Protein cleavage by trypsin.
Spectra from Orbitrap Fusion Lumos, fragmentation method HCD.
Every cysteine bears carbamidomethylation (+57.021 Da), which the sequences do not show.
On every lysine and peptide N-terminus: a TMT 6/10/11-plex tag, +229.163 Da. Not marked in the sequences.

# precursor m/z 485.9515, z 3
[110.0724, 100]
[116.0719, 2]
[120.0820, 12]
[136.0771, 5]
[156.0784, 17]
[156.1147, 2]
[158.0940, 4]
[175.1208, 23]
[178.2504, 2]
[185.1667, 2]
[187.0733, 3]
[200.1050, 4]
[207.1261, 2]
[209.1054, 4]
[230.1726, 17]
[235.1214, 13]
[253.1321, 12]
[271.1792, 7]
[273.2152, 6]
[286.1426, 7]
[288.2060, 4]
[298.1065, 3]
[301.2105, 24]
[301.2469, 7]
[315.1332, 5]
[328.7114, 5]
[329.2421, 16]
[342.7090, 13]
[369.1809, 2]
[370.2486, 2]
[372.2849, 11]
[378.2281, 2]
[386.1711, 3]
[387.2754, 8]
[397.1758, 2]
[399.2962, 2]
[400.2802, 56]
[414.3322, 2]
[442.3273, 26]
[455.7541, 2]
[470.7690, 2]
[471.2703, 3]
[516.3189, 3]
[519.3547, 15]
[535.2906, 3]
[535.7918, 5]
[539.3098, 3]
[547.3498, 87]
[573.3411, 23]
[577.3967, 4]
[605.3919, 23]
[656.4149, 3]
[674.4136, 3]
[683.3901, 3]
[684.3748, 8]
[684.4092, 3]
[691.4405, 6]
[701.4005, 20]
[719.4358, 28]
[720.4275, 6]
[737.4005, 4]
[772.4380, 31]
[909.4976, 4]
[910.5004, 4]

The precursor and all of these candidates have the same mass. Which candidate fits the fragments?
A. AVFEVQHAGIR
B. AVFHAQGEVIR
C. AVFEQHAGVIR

Answer: B

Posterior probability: 0.99
Fragment ions: 110.07 Imm-H, 547.35 b3, 400.28 b2, 772.44 y7, 301.21 b1, 175.12 y1, 573.34 y5, 701.40 y6, 230.17 cleaved tag, 519.35 a3, 342.71 b4++, 120.08 Imm-F, 372.28 a2, 684.37 y6-NH3, 387.28 y3, 271.18 y2-NH3, 286.14 internal GEV, 273.22 a1, 315.13 internal QGE, 288.21 y2, 910.50 y8 isotope, 158.09 y1-NH3, 209.11 internal HA, 909.50 y8, 200.11 internal AQ, 684.41 b4, 683.39 y6-H2O, 535.29 b8++, 516.32 y4, 187.07 internal GE, 386.17 internal AQGE, 656.41 a4, 471.27 b7++ isotope, 378.23 b5++, 370.25 y3-NH3, 470.77 b7++